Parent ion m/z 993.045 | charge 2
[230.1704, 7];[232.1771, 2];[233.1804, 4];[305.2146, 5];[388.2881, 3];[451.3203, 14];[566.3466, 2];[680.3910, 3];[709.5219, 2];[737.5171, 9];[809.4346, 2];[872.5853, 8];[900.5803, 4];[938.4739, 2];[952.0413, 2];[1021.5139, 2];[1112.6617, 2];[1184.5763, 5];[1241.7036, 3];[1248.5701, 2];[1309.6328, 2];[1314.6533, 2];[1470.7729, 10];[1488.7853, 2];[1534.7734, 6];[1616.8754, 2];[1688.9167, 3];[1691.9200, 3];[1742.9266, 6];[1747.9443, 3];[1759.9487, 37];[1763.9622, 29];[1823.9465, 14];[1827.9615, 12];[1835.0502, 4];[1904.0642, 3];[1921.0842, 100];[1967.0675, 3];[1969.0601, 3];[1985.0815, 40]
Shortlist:
- (tmtpro)-K(tmtpro)YM(ox)EENDK(tmtpro) - 0.90
Modifications: a TMTpro tag on the N-terminus, a TMTpro tag on K1, oxidation on M3 and a TMTpro tag on K8
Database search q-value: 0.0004
From protein: Endoplasmic reticulum transmembrane protein (BCAP31, A0A9F2Q2P5)
Location: 149-156
Taxon: Python bivittatus
Measured neutral mass: 1984.075 Da
Fragment matches:
[230.1704, 7] (unassigned);[232.1771, 2] (unassigned);[233.1804, 4] (unassigned);[305.2146, 5] (whole tag);[388.2881, 3] (unassigned);[451.3203, 14] (y1);[566.3466, 2] (y2);[680.3910, 3] (y3);[709.5219, 2] (a1);[737.5171, 9] (b1);[809.4346, 2] (y4);[872.5853, 8] (a2);[900.5803, 4] (b2);[938.4739, 2] (y5);[952.0413, 2] (unassigned);[1021.5139, 2] (y6-CH4SO);[1112.6617, 2] (b4-CH4SO);[1184.5763, 5] (y7-CH4SO);[1241.7036, 3] (b5-CH4SO);[1248.5701, 2] (y7);[1309.6328, 2] (unassigned);[1314.6533, 2] (unassigned);[1470.7729, 10] (b7-CH4SO);[1488.7853, 2] (unassigned);[1534.7734, 6] (b7);[1616.8754, 2] (unassigned);[1688.9167, 3] (unassigned);[1691.9200, 3] (unassigned);[1742.9266, 6] (unassigned);[1747.9443, 3] (unassigned);[1759.9487, 37] (unassigned);[1763.9622, 29] (unassigned);[1823.9465, 14] (unassigned);[1827.9615, 12] (unassigned);[1835.0502, 4] (unassigned);[1904.0642, 3] (unassigned);[1921.0842, 100] (unassigned);[1967.0675, 3] (unassigned);[1969.0601, 3] (unassigned);[1985.0815, 40] (precursor)

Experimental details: The sample was obtained from Python bivittatus. Experimental condition: material: heart ventricle tissue; mixed: pooled feeding timepoints (TMT multiplex). The digestion used trypsin. Spectra from Q Exactive HF-X. Peaks come from MaxQuant's processed lists, in which most multiply charged fragments are given as 1+.